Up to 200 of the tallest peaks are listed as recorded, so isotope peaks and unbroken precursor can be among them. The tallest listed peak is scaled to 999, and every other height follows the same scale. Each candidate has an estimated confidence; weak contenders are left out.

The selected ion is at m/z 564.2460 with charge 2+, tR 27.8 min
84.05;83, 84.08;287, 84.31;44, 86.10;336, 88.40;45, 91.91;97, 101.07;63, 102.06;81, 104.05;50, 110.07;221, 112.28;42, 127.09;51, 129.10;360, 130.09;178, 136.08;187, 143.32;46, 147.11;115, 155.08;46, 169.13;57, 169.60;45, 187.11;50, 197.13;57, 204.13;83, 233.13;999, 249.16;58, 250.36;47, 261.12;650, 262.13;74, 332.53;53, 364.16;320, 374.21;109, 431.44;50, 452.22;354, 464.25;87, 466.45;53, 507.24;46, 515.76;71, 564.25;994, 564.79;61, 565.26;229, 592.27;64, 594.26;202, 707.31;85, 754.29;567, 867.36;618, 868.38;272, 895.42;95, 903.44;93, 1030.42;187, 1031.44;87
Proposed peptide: PYIC(cam)TEC(cam)GK 80% or PYLC(cam)TEC(cam)GK 15%
Assignments for the first candidate: 233.13 is a2, 261.12 is b2, 867.36 is y7, 754.29 is y6, 129.10 is y1-H2O, 86.10 is imm. L/I, 364.16 is y3, 84.08 is imm. K-NH3, 594.26 is y5, 1030.42 is y8, 136.08 is imm. Y, 130.09 is y1-NH3, 147.11 is y1, 374.21 is b3, 204.13 is y2, 84.05 is imm. E-H2O, 102.06 is imm. E, 262.13 is b2+i, 187.11 is y2-NH3

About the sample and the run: The material is from Homo sapiens. Experimental condition: strain: U2OS; treatment: hydroxyurea; time: 24 h; extract: His10-SUMO-2 conjugate purification (denaturing). Cleaved with trypsin. Which fragmentation method? HCD.